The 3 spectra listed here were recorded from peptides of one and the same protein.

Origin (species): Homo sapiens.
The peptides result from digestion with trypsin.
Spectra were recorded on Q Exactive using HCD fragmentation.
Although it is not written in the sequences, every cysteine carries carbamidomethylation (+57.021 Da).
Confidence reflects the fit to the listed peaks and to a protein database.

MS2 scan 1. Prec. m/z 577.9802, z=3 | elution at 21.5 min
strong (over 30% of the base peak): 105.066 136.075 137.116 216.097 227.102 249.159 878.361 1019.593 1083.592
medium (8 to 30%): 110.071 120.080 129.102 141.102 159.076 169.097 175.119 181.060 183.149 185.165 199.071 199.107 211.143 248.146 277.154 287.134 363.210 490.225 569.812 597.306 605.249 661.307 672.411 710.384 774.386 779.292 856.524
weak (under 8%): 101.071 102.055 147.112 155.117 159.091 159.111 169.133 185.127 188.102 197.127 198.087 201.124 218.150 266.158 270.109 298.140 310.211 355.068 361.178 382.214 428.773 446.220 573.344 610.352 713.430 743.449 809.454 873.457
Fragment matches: 446.220 y4; 661.307 y6; 774.386 y7; 873.457 y8; 1083.592 y10; 610.352 y11^2; 216.097 b2; 287.134 b3; 137.116 y1-18; 382.214 y4-64; 597.306 y6-64; 809.454 y8-64; 1019.593 y10-64; 198.087 b2-18; 199.071 b2-17; 270.109 b3-17; 188.102 a2; 298.140 int(APE); 310.211 int(PLV); 363.210 int(PEK[Label:13C(6)15N(2)]); 573.344 int(PEK[Label:13C(6)15N(2)]PL); 672.411 int(PEK[Label:13C(6)15N(2)]PLV); 101.071 Q immonium; 102.055 E immonium
Peptide: SQAPEK[Label:13C(6)15N(2)]PLVISQM[Oxidation]GSK[Label:13C(6)15N(2)] [0.99]

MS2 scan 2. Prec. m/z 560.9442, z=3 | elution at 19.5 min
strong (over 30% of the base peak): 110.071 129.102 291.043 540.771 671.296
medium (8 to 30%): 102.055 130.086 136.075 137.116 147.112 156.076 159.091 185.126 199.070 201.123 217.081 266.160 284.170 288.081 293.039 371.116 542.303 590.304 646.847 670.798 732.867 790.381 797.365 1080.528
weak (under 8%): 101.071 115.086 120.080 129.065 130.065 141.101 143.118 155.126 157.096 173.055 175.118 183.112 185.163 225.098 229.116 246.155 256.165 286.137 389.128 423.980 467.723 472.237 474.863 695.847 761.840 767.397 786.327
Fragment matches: 147.112 y1; 284.170 y2; 1080.528 y9; 540.771 y9^2; 590.304 y10^2; 646.847 y11^2; 732.867 y13^2; 790.381 y14^2; 217.081 b2; 389.128 b4; 129.102 y1-18; 130.086 y1-17; 266.160 y2-18; 695.847 y12-17^2; 199.070 b2-18; 371.116 b4-18; 286.137 int(GDI); 288.081 int(N[Deamidated]GD); 102.055 E immonium; 110.071 H immonium
Peptide: TN[Deamidated]GDIVPERGDIEHK [0.99]

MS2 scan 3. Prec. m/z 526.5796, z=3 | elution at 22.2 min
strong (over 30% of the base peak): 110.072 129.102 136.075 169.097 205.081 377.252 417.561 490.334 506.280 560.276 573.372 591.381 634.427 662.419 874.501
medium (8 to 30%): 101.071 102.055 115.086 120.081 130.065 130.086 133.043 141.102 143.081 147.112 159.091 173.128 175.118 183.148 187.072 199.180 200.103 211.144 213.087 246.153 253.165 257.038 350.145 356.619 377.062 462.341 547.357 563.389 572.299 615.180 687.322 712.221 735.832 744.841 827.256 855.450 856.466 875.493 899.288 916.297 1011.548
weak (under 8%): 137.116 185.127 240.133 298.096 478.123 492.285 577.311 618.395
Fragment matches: 205.081 y2; 916.297 y8; 377.252 b3; 490.334 b4; 591.381 b5; 662.419 b6; 874.501 b8; 1011.548 b9; 506.280 b9^2; 687.322 b12^2; 744.841 b13^2; 187.072 y2-18; 246.153 b2-18; 573.372 b5-18; 735.832 b13-18^2; 462.341 a4; 563.389 a5; 634.427 a6; 350.145 int(PDH); 478.123 int(CSDD); 110.072 H immonium; 133.043 C(cam) immonium
Peptide: R[Label:13C(6)15N(4)]PLLTAPDHCSDDA [0.99]

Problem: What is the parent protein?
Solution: RNA exonuclease 4 (REXO4, Q9GZR2).

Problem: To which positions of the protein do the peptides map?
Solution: SQAPEKPLVISQMGSK (82-97), TNGDIVPERGDIEHK (163-177), RPLLTAPDHCSDDA (409-422).

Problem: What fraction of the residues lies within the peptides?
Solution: 45 of 422 residues covered (11%).